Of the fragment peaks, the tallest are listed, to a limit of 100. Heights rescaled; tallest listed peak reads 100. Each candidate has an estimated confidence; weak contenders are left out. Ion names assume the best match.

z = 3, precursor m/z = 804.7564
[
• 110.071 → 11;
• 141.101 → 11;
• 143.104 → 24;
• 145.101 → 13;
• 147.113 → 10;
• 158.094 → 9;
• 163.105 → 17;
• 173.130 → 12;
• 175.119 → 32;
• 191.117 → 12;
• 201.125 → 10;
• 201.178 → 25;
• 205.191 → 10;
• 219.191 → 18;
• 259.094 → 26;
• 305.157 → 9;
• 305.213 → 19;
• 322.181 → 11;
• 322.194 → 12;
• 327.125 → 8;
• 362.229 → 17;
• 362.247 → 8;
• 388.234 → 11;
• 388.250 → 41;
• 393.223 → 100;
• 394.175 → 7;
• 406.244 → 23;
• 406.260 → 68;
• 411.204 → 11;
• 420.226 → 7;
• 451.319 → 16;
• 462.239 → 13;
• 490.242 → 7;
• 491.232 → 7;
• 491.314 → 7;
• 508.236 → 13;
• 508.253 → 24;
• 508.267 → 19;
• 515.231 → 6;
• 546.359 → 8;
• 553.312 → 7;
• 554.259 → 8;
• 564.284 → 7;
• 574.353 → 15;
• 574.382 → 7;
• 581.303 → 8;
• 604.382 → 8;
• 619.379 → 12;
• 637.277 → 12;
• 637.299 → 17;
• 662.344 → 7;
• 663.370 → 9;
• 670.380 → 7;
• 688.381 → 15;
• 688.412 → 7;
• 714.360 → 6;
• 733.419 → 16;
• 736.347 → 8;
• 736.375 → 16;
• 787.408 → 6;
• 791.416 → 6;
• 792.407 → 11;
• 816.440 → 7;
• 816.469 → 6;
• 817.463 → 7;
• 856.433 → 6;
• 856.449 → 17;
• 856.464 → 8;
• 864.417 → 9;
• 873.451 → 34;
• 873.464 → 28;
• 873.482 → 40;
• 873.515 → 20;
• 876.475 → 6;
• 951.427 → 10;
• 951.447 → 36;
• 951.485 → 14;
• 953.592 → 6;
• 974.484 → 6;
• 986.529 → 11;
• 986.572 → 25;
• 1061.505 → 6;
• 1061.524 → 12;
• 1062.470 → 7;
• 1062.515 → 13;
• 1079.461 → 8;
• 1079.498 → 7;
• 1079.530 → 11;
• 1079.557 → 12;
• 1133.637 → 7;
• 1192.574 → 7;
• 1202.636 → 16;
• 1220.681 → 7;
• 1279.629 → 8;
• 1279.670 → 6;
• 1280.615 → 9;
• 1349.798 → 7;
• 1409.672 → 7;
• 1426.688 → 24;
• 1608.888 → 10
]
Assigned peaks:
y_3	393.22
b_1	406.26
b_6	873.48
y_8	951.45
y_1	175.12
b_7	986.57
y_4	508.25
y_12	1426.69
whole tag	305.21
b_6-NH3	856.45
y_5	637.30
b_9-H2O	1202.64
y_6	736.38
b_4	688.38
b_3	574.35
y_1-NH3	158.09
y_7	864.42
y_2-NH3	305.16
y_11	1279.63
a_3	546.36
int PANQGI	581.30
b_5	816.44
y_4-NH3	491.23
y_9-NH3	1062.47
b_9	1220.68
b_4-H2O	670.38
y_10	1192.57
y_9	1079.50
y_4-H2O	490.24
y_12-NH3	1409.67
b_8	1133.64
y_9-H2O	1061.51
Proposed peptide: (+304.21)-TPANQGIFSIQSQVEN(+0.98)AFR [99%]
Error: +3.6 ppm
Bond coverage: 16 of 18
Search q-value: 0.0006
Precursor neutral mass: 2411.247 Da

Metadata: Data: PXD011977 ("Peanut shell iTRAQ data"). Species of origin: Arachis hypogaea. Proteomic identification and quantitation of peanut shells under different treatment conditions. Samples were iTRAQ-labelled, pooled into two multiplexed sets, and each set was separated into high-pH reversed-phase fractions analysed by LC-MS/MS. Conditions of this sample: run type: fraction series; material: shell; extract: high-pH reversed-phase peptide fraction; itraq channels: mixed treatment conditions. The digesting enzyme was trypsin. Acquired on TripleTOF 5600.